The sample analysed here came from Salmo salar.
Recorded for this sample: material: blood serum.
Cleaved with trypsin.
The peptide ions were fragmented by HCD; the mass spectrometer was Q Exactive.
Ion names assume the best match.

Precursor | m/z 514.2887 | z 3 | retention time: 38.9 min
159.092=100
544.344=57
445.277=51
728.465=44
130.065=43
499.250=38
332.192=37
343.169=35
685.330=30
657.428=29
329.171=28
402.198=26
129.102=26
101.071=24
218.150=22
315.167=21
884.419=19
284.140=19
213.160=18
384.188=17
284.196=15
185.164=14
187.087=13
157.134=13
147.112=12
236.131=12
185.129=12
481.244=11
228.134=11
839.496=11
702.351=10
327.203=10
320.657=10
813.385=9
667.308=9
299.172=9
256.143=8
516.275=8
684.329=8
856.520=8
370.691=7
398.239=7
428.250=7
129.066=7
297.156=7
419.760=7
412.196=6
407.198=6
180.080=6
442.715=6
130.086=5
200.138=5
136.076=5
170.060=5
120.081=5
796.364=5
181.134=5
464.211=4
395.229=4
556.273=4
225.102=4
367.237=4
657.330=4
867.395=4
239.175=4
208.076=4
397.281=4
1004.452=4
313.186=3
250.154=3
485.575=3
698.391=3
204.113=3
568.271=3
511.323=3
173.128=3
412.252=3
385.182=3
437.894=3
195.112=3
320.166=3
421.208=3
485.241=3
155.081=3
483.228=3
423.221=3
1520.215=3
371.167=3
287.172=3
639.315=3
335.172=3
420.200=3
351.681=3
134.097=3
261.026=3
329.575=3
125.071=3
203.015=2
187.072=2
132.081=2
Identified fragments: y1 (147.112) | y2 (218.150) | y3 (332.192) | y4 (445.277) | y5 (544.344) | y6 (657.428) | y7 (728.465) | y8 (856.520) | b3 (315.167) | b4 (402.198) | b5 (499.250) | b6 (685.330) | b6^2 (343.169) | b7 (813.385) | b7^2 (407.198) | b8 (884.419) | b8^2 (442.715) | y1-18 (129.102) | y1-17 (130.086) | y2-18 (200.138) | y4-17 (428.250) | y8-17 (839.496) | b3-18 (297.156) | b4-18 (384.188) | b5-18 (481.244) | b7-17 (796.364) | b8-17 (867.395) | a3 (287.172) | a6 (657.330) | internal AL-28 (157.134) | internal AL (185.129) | internal LV-28 (185.164) | internal GE (187.072) | internal LV (213.160) | internal LN (228.134) | internal PW-28 (256.143) | internal PW (284.140) | internal ALV (284.196) | internal LNA (299.172) | internal QAL (313.186) | internal VLN (327.203) | internal ALVL (397.281) | internal VLNA (398.239) | internal PWQ (412.196) | internal QALV (412.252) | imm Q (101.071) | imm W (159.092)
Assignment: KGESPWQALVLNAK
P(correct): 0.99
Not ruled out: none in contention
Mods: none | Chemical formula: C70H113N19O20 | Precursor error: +2.2 ppm | Share of listed intensity explained: 73% | Organism: Salmo salar | Precursor neutral mass: 1539.844 Da | Order taken from the database: K1-E3